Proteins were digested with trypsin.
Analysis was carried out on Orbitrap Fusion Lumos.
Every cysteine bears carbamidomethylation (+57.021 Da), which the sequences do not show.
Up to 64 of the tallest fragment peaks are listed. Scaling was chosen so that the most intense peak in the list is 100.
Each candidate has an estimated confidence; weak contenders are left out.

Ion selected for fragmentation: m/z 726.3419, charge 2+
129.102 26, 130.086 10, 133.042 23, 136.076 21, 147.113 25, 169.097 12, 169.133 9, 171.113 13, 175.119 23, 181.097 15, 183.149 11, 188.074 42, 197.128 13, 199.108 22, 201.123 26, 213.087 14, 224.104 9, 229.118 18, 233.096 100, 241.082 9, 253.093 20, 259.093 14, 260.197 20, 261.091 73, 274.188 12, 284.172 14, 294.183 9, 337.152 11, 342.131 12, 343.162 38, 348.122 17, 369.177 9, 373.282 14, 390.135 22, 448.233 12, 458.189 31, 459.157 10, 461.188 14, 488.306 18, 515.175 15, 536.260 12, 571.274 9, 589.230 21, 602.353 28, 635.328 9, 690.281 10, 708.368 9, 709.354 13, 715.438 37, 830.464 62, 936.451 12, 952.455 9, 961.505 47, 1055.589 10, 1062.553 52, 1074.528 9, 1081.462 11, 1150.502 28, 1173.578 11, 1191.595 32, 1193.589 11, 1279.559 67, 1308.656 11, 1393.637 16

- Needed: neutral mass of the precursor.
  From (m/z − 1.00728) × 2 we get 1450.669 Da.

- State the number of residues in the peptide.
  Number of residues: 12.

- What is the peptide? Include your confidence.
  {"MEETMDLNDILK": 0.99}

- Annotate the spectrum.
  129.10 (y1-H2O) | 130.09 (y1-NH3) | 147.11 (y1) | 201.12 (int. DL-CO) | 229.12 (int. DL) | 233.10 (a2) | 241.08 (int. EE-H2O) | 259.09 (int. EE) | 260.20 (y2) | 261.09 (b2) | 343.16 (int. DLN) | 348.12 (int. TMD) | 373.28 (y3) | 390.14 (b3) | 458.19 (int. DLND) | 488.31 (y4) | 602.35 (y5) | 715.44 (y6) | 830.46 (y7) | 961.51 (y8) | 1062.55 (y9) | 1173.58 (y10-H2O) | 1191.60 (y10)